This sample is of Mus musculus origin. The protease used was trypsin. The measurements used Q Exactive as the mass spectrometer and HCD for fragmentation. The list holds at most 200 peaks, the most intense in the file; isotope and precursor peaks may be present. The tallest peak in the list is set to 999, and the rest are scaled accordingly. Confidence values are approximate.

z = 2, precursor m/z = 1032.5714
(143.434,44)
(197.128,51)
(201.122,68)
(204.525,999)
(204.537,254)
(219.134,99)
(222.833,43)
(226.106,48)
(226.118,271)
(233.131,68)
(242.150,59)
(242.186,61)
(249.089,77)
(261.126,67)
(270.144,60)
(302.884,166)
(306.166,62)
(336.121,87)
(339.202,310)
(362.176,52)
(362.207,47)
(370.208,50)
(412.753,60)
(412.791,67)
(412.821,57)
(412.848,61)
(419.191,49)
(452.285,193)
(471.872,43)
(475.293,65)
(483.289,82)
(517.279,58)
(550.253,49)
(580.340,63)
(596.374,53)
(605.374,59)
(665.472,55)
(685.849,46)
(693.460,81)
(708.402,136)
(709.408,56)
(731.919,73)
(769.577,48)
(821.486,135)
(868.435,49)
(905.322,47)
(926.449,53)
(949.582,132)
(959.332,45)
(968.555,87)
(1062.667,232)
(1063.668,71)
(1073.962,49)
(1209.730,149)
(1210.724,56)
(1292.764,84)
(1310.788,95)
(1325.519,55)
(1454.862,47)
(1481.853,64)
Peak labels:
m/z 219.134: y2+
m/z 306.166: y3+
m/z 242.186: b2+
m/z 693.460: b6+
m/z 949.582: b8+
m/z 1062.667: b9+
m/z 1209.730: b10+
m/z 605.374: b10++
m/z 1310.788: b11+
m/z 201.122: y2-H2O+
m/z 1292.764: b11-H2O+
m/z 665.472: a6+
m/z 336.121: int. STM(ox)
m/z 339.202: int. IPQ
m/z 362.176: int. TM(ox)L
m/z 362.207: int. IFT
m/z 370.208: int. LQQ
m/z 452.285: int. IPQI
m/z 483.289: int. QILQ
m/z 517.279: int. QQIF
m/z 580.340: int. PQILQ
m/z 708.402: int. PQILQQ
m/z 709.408: int. PQILQQ isotope
m/z 1063.668: b9+ isotope
m/z 1210.724: b10+ isotope
Best candidate: KIPQILQQIFTSTM(ox)LSSI - fairly high, 90%
Modified residues: oxidation on M14
Monoisotopic mass: 2063.1337 Da
Mass error: -2.6 ppm
Intensity explained: 41%
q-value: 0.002
Protein: von Willebrand factor A domain-containing protein 8 (Vwa8, Q8CC88)
Residues: 1888-1905
Protein's organism: Mus musculus
Precursor neutral mass: 2063.128 Da